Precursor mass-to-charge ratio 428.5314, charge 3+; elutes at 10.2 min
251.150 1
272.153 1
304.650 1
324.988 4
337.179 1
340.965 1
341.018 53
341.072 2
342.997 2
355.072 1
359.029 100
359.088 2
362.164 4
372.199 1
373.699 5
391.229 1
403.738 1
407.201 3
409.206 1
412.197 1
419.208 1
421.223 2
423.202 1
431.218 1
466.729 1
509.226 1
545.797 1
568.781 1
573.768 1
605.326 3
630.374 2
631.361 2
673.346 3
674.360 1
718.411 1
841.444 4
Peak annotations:
mz,ion
373.699,y6++
431.218,y7++ +D
466.729,y8++ +A
568.781,y10++ +GF
407.201,precursor-CH4SO+++
Leading candidate: M(ox)GFADTRNEAR (strong, 90%)
PTMs: oxidation on M1
Molecular formula: C51H82N18O19S
Theoretical neutral mass: 1282.5724 Da
Explained intensity: 5%
Cleavages seen: 4 of 10
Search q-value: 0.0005
Species: Myxococcus xanthus
Precursor neutral mass: 1282.572 Da
Order not shown by the fragments: G2-F3, T6-R11

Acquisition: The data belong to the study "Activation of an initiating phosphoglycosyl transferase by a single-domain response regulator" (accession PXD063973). The sample originates from Myxococcus xanthus DK 1622. Sample details: strain: DK1622 background; material: cells. Cleaved with trypsin. Mass spectrometer Orbitrap Exploris 480, fragmentation HCD.